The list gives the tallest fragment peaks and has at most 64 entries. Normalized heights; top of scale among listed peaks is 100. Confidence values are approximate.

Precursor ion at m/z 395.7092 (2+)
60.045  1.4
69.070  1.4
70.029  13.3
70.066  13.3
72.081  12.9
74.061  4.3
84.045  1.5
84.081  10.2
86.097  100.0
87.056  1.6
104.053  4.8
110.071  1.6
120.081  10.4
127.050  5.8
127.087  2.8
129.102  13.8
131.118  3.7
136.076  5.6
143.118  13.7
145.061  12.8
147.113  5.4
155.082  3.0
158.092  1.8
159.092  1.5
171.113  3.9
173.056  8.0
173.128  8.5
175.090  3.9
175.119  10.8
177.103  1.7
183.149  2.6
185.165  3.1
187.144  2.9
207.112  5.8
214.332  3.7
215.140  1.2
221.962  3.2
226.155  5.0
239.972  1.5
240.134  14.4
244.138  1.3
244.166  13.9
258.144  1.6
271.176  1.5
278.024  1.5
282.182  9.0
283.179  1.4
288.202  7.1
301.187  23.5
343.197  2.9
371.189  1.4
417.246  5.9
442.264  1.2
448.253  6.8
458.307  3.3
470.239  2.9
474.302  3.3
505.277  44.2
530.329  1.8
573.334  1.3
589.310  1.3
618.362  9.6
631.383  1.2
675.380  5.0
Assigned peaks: 86.097 imm L/I | 505.277 y5 | 301.187 y3 | 244.166 y2 | 129.102 y1-H2O | 143.118 internal-GL-CO | 70.066 imm P | 145.061 a2 | 120.081 imm F | 84.081 imm K-NH3 | 618.362 y6 | 173.056 b2 | 448.253 y4 | 147.113 y1 | 226.155 y2-H2O | 675.380 y7 | 171.113 internal-GL | 155.082 internal-GP | 127.087 internal-GP-CO | 258.144 a3
Potential peptides:
1) DGLGFGPK (confidence 0.99)
Modified residues: none; Chemical formula: C36H55N9O11; Mass error: +2.2 ppm; Intensity explained: 64%; Source protein: Transgelin (DPMN_050046, A0A9D4CG07); Neutral mass: 789.404 Da; Residues the ladder does not order: none

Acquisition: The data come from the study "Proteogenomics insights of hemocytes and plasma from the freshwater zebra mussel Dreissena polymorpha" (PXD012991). The specimen is from Dreissena polymorpha. The proteins were cleaved with trypsin. Spectrometer: Q Exactive.